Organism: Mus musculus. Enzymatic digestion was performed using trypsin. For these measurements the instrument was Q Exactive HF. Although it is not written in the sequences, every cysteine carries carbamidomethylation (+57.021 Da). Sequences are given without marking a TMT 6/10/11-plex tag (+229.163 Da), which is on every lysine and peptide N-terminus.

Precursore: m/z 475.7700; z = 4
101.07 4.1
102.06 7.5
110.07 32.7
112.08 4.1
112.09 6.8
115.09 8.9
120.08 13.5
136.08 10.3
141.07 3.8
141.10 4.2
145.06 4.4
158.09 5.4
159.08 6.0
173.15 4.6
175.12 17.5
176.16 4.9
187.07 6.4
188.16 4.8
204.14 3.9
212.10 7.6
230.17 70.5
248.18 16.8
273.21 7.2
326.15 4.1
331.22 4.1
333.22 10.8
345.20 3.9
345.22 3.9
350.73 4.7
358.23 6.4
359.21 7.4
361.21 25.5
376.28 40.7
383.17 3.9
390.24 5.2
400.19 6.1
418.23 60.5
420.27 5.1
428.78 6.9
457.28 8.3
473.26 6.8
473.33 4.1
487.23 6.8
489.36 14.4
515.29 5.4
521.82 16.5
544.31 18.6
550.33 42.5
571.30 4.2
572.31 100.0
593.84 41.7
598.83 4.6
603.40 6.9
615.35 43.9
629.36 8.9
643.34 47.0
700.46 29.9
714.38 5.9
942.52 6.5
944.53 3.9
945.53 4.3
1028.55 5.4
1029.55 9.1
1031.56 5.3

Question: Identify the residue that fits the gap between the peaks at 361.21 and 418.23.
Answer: Gap of 57.02 observed, consistent with residue mass 57.02 for glycine (G).

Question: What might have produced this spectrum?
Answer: MGPGAASGGERPNLK, 99%

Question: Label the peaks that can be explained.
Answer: {"imm(E)": 102.06, "imm(R-NH3)": 112.09, "internal-AS-H2O": 141.07, "internal-SG": 145.06, "internal-AS": 159.08, "internal-GE": 187.07, "internal-PN": 212.10, "intact tag": 230.17, "a1": 333.22, "y4++": 350.73, "b1": 361.21, "y1": 376.28, "a2": 390.24, "internal-GGER": 400.19, "b2": 418.23, "y5-NH3++": 420.27, "y5++": 428.78, "y2": 489.36, "b3": 515.29, "y7++": 521.82, "a4": 544.31, "y8++": 550.33, "b4": 572.31, "y9++": 593.84, "y3": 603.40, "a5": 615.35, "y10++": 629.36, "b5": 643.34, "y4": 700.46, "b6": 714.38}

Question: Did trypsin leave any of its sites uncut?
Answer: No site was missed.

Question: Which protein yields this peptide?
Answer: Ras-related protein Rab-1B (Rab1b, Q9D1G1), residues 173 to 187.

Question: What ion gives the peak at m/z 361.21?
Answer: It is b1 at m/z 361.21: the first residue (M), charge 1+.

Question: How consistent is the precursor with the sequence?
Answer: Calculation gives m/z 475.7673, hence an error of +5.6 ppm.